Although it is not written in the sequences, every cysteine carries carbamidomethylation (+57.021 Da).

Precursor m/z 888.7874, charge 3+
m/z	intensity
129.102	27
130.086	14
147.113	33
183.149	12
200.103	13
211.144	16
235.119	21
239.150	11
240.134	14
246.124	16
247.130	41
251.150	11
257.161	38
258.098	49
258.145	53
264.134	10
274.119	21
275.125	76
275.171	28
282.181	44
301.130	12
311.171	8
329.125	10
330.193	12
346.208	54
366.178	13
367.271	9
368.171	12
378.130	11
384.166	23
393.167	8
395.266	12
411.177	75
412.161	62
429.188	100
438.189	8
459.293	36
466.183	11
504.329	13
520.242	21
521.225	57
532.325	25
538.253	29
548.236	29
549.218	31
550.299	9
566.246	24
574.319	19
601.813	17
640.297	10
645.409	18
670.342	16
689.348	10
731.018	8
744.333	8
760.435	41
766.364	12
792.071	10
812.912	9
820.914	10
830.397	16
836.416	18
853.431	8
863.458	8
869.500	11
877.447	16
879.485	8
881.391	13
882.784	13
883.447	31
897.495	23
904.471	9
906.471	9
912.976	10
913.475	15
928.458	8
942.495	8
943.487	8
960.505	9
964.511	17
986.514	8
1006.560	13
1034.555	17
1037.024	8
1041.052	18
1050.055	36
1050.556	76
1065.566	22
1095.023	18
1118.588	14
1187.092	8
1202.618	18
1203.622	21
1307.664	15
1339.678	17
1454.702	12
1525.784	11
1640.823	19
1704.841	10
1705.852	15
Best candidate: QYHHPLAIHLDHHTKFDDIAQK
Estimated probability: 99%
Elemental formula: C121H178N36O33
Mass error: +1.8 ppm
Intensity explained: 69%
Bonds covered: 15 of 21
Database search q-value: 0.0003
Protein: D-tagatose-1,6-bisphosphate aldolase subunit GatY (gatY, P0C8J6)
Observed mass: 2663.340 Da
Residues the ladder does not order: Q1-H3, P5-I8, H9-L10
Marked peaks:
ion	m/z
y1+	147.11
y2+	275.17
y3+	346.21
y4+	459.29
y5+	574.32
y6+	689.35
y7+	836.42
y8+	964.51
y9+	1065.57
y10+	1202.62
y10++	601.81
y11+	1339.68
y11++	670.34
y12+	1454.70
y14+	1704.84
y18++	1050.06
y19++	1118.59
b3+	429.19
b4+	566.25
b8+	960.51
y1-H2O+	129.10
y1-NH3+	130.09
y2-H2O+	257.16
y2-NH3+	258.15
y18-H2O++	1041.05
b2-H2O+	274.12
b3-H2O+	411.18
b3-NH3+	412.16
b4-H2O+	548.24
b4-NH3+	549.22
b7-NH3+	830.40
b8-H2O+	942.50
b8-NH3+	943.49
b11-H2O+	1307.66
b18-NH3++	1095.02
a2+	264.13
a4+	538.25
precursor-H2O+++	882.78
internal PL-CO	183.15
internal AQ	200.10
internal PL	211.14
internal HP	235.12
internal HH-CO	247.13
internal IH	251.15
internal HH	275.13
internal PLA	282.18
internal YH	301.13
internal HLD	366.18
internal FDD	378.13
internal PLAI	395.27
internal YHH	438.19
internal PLAIH	532.33
internal PLAIHL	645.41
y18++ iso1	1050.56
y10+ iso1	1203.62
y14+ iso1	1705.85

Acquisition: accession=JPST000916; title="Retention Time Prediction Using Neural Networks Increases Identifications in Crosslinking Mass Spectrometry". Sample origin: Escherichia coli. Sample details: material: Fanconi anaemia monoubiquitin ligase complex; extract: SCX fractionation; fraction: SCX 25 to 28. The protease here was trypsin. Measurements were performed with Q Exactive as the instrument.